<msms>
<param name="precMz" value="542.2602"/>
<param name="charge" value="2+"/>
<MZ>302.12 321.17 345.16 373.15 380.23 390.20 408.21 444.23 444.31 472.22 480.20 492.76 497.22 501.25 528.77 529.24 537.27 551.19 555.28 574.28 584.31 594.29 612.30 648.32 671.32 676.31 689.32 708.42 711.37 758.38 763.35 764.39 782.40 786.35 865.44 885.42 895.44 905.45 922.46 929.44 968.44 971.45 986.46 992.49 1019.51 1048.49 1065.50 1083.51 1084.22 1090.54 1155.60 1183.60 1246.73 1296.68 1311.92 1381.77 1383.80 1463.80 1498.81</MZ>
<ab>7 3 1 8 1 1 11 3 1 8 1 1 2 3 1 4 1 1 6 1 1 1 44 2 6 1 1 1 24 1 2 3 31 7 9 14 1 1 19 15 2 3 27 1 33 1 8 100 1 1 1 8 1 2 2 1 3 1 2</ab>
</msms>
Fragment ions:
321.17	y3
408.21	y4
555.28	y5
612.30	y6
711.37	y7
782.40	y8
929.44	y9
986.46	y10
302.12	b3
373.15	b4
472.22	b5
529.24	b6
676.31	b7
763.35	b8
390.20	y4-H2O
537.27	y5-H2O
594.29	y6-H2O
764.39	y8-H2O
865.44	y9-CH4SO
922.46	y10-CH4SO
968.44	y10-H2O
345.16	a4
444.23	a5
648.32	a7
1083.51	precursor
Proposed sequence: PGM[Oxidation]AVGFSSSK
Reliability: confident, 99%
Chemical formula: C46H74N12O16S
Monoisotopic mass: 1082.5066 Da
Error: -0.7 ppm
Cleavages seen: 8 of 10
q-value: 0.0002
From protein: Spermidine synthase (Srm, Q64674)
Residues: 138-148
Taxon: Mus musculus
Measured neutral mass: 1082.506 Da
Specificity: one end was not made by the enzyme
Order not fixed by the main ion series: S9-K11

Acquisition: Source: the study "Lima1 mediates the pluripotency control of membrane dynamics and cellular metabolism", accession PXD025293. The origin of the sample is Mus musculus. Sample details: treatment: proximity-dependent biotinylation of Lima1 interactors; extract: anti-biotin antibody enrichment of biotinylated peptides. Digestion was done with trypsin. Analysis was carried out on timsTOF Pro. Processing: isotope clusters collapsed and converted to charge 1; other peaks left as measured.